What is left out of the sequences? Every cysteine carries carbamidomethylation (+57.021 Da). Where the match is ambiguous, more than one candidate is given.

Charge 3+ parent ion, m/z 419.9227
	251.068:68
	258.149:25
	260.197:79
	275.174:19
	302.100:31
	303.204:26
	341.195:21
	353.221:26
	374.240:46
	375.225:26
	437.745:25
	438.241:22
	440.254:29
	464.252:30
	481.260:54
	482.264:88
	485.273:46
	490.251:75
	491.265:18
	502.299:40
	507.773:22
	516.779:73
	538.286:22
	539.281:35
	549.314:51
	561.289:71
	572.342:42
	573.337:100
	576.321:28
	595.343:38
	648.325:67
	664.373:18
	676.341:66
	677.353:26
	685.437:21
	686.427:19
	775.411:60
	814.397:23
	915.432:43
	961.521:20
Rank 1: VKVSASLAQAVGK (0.90)
Modifications: none | Molecular formula: C55H100N16O17 | Theoretical neutral mass: 1256.7452 Da | Precursor mass error: +0.8 ppm | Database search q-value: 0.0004 | Protein: Uncharacterized protein (MXAN_4674, Q1D3D3) | Species: Myxococcus xanthus | Stretches of unproven order: V1-S6, V11-K13
Peak annotations: 303.20 -> y3 | 374.24 -> y4 | 502.30 -> y5 | 573.34 -> y6 | 686.43 -> y7 | 572.34 -> b6 | 685.44 -> b7 | 485.27 -> y5-17
Probable co-eluting peptide: ELKELSADDLK, 3+, precursor 420.90. Ions: 260.20 -> y2 | 375.23 -> y3 | 490.25 -> y4 | 561.29 -> y5 | 648.33 -> y6

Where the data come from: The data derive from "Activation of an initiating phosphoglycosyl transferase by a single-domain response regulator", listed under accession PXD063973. Material from Myxococcus xanthus DK 1622 was analysed. Experimental condition: strain: DK1622 background; material: cells. For digestion, trypsin was used. Which instrument and fragmentation? Orbitrap Exploris 480 and HCD.